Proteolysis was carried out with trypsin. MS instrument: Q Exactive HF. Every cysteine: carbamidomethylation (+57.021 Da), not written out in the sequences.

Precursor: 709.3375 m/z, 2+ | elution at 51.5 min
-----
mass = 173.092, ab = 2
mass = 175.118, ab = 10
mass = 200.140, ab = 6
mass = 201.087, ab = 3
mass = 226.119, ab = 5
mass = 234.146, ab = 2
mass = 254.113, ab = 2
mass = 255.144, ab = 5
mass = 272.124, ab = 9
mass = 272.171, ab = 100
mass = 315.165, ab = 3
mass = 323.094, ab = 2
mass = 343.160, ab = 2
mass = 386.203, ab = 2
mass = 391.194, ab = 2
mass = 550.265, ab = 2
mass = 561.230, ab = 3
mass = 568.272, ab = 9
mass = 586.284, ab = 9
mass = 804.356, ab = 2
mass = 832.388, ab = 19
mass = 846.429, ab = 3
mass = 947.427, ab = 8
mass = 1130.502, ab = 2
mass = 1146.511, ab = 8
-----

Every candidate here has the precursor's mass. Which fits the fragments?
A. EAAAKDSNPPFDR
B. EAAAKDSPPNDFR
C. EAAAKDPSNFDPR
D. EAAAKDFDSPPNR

C fits best. b and y ions matched in the spectrum: 7 for A, 7 for B, 9 for C and 7 for D.

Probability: 99%
Assigned peaks: {"173.092": "a2", "175.118": "y1", "200.140": "int. AK", "201.087": "b2", "254.113": "b3-H2O", "255.144": "y2-NH3", "272.124": "b3", "272.171": "y2", "315.165": "a4", "343.160": "b4", "386.203": "int. AAKD", "561.230": "int. PSNFD", "568.272": "b6-H2O", "586.284": "b6", "832.388": "y7", "947.427": "y8", "1146.511": "b11"}